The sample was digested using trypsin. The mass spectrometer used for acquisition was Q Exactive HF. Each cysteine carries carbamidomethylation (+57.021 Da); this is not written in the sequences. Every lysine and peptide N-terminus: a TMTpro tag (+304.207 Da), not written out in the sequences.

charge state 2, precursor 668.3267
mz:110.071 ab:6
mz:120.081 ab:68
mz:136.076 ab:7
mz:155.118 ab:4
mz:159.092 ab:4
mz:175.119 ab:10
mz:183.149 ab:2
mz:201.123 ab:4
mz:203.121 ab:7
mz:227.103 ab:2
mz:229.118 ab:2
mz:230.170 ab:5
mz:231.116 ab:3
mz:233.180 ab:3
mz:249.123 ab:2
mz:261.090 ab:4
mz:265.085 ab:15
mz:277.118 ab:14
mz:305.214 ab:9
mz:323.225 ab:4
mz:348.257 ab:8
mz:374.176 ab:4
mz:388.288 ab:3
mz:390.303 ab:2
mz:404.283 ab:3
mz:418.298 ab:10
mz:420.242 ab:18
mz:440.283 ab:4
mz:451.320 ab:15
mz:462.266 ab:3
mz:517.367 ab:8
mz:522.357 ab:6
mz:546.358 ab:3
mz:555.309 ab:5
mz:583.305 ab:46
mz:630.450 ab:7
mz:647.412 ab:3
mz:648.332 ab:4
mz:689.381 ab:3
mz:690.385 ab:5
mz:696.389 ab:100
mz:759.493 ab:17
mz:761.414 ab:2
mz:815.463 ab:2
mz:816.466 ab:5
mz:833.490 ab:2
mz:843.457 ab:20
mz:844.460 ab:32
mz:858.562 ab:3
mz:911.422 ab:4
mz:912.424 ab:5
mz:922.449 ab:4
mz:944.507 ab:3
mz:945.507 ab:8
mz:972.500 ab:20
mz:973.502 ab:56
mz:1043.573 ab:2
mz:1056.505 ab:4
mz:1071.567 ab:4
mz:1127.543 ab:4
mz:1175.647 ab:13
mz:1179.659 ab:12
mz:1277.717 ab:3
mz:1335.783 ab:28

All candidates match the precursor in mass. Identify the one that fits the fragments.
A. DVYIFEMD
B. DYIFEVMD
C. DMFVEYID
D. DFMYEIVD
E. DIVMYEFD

The peptide is DYIFEVMD (B).

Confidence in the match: fairly confident, 95%
Labelled peaks: 120.081: F immonium; 136.076: Y immonium; 201.123: internal-EV-CO; 203.121: internal-VM-CO; 229.118: internal-EV; 231.116: internal-VM; 249.123: internal-FE-CO; 265.085: y2; 277.118: internal-FE; 305.214: intact tag; 420.242: b1; 555.309: a2; 583.305: b2; 696.389: b3; 815.463: a4; 843.457: b4; 944.507: a5; 972.500: b5; 1043.573: a6; 1071.567: b6